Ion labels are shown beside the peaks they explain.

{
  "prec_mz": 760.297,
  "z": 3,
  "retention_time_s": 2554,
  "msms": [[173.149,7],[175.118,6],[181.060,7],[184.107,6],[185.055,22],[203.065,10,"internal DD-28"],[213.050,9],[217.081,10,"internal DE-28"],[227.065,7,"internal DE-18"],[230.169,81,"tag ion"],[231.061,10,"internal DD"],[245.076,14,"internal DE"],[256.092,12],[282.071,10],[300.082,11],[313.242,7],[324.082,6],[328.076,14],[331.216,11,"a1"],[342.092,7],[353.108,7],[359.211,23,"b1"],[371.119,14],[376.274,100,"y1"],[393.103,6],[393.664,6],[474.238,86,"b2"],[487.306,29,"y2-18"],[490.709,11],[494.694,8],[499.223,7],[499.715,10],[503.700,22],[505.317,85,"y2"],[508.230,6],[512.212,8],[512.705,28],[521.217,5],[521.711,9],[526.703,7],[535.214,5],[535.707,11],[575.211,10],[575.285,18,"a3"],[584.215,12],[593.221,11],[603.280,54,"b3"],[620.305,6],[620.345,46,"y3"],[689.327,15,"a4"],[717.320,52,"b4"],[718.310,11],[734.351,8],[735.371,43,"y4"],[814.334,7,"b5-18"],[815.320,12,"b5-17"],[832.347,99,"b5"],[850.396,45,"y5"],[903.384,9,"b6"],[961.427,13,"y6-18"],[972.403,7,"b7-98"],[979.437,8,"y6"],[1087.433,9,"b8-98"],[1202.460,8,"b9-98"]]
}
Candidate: [TMT6plex]-EDENDAS[Phospho]DDEDDDEK[TMT6plex]
Posterior probability: 99%
Mods: a TMT 6/10/11-plex tag on the N-terminus, phosphorylation on S7 and a TMT 6/10/11-plex tag on K15; Chemical formula: C80[13C]8H134N19[15N]2O47P; Species: Homo sapiens; Observed mass: 2277.869 Da; Order taken from the database: S7-D9

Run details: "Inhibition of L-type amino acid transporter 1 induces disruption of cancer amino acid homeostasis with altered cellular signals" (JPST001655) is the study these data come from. Source organism: Homo sapiens. Proteolysis was carried out with trypsin. The peptides were measured on Q Exactive.